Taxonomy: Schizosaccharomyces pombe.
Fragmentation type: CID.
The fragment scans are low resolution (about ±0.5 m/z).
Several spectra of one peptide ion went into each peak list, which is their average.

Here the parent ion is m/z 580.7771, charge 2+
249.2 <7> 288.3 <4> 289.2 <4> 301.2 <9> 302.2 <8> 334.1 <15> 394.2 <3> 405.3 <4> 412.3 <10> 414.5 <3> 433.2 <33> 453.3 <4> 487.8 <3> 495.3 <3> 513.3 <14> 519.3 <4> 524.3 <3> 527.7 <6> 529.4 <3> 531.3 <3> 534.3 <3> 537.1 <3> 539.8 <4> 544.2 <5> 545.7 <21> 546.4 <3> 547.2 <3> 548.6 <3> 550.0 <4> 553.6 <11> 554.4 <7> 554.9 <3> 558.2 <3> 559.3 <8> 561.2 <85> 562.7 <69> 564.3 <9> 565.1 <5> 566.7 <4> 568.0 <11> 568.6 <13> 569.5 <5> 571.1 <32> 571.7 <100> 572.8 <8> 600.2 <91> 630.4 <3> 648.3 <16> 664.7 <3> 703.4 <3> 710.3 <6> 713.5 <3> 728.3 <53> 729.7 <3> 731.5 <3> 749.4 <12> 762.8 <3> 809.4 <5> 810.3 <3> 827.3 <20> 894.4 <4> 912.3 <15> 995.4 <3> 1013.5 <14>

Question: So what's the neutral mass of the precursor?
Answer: First m/z − 1.00728, then × 2: 1159.540 Da.

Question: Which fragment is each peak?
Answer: y2 +TE at 249.2; y3 +Y at 412.3; y4 +T at 513.3; y5 +S at 600.2; y6 +Q at 728.3; y7 +V at 827.3; b3 +GYI at 334.1; b4 +V at 433.2; b5 +Q at 561.2; b6 +S at 648.3; b7 +T at 749.4; b8 +Y at 912.3; b9 +T at 1013.5; y3-18 at 394.2; y6-18 at 710.3; y7-18 at 809.4; b5-17 at 544.2; b8-18 at 894.4; b9-18 at 995.4; a4 at 405.3; precursor-18^2 at 571.7

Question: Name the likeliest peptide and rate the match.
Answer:
* GYIVQSTYTE (very high)

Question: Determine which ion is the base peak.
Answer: Identity of m/z 571.7: precursor-18^2 - the whole peptide after loss of water.

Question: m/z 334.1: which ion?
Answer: The annotation at m/z 334.1 is b3, which stands for the first 3 residues (GYI), charge 1+.